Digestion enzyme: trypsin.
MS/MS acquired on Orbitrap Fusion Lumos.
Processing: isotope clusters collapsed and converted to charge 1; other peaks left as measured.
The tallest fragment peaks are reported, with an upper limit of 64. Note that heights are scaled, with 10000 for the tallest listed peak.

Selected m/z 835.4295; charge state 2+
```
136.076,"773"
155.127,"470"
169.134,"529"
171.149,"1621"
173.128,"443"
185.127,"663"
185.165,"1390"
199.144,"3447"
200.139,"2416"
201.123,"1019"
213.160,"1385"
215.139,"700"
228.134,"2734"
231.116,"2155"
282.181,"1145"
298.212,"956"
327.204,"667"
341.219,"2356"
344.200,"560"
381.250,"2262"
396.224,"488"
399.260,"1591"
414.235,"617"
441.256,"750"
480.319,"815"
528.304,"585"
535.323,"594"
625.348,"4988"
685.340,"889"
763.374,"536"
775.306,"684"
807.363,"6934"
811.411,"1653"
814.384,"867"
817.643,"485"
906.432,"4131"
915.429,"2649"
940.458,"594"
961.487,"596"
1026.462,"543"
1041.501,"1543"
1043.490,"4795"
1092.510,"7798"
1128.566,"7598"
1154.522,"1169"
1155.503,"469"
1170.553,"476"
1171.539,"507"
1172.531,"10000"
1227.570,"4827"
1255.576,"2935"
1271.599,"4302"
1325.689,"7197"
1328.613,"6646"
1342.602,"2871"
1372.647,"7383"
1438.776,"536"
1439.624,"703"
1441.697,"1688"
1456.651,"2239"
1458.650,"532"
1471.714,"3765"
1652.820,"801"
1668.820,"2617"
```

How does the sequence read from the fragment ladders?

With m/z 835.4295 and charge 2+, the precursor has a neutral mass of 1668.844 Da.

The y ladder begins at 19.018 (water plus a proton) and is read from the C-terminus:
y1 185.127: +166.109 = R(+10.01)
y? 685.340: +500.213 = residues left unassigned
y? 814.384: +129.044 = E
y? 915.429: +101.045 = T
y? 1043.490: +128.061 = Q
y? 1172.531: +129.041 = E
y? 1271.599: +99.068 = V
y? 1372.647: +101.048 = T
y? 1471.714: +99.067 = V
Remainder from the last y ion to MH+: 198.14 = a gap consistent with V + V

b series, N-terminal end first, starting from the mass of a proton (1.007):
b2 199.144: +198.137 = a gap consistent with V + V
b3 298.212: +99.068 = V
b4 399.260: +101.048 = T

Result: <gap 198.137>VTVEQTE<gap 500.213>R[Label:13C(6)15N(4)], incomplete where a mass is shown.

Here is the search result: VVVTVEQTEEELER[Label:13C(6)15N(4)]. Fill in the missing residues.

198.137 Da is VV, whose residues add up to 198.137.
500.213 Da is EELE, whose residues add up to 500.212.
Whole peptide: calculated 1668.845 Da, measured 1668.844.

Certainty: 0.99
Identified fragments: 1172.531 y9, 1372.647 y11, 1043.490 y8, 1271.599 y10, 1471.714 y12, 199.144 b2, 915.429 y7, 381.250 b4-18, 171.149 a2, 399.260 b4, 1154.522 y9-18, 298.212 b3, 685.340 y5, 814.384 y6, 480.319 b5-18, 185.127 y1, 1026.462 y8-17, 1155.503 y9-17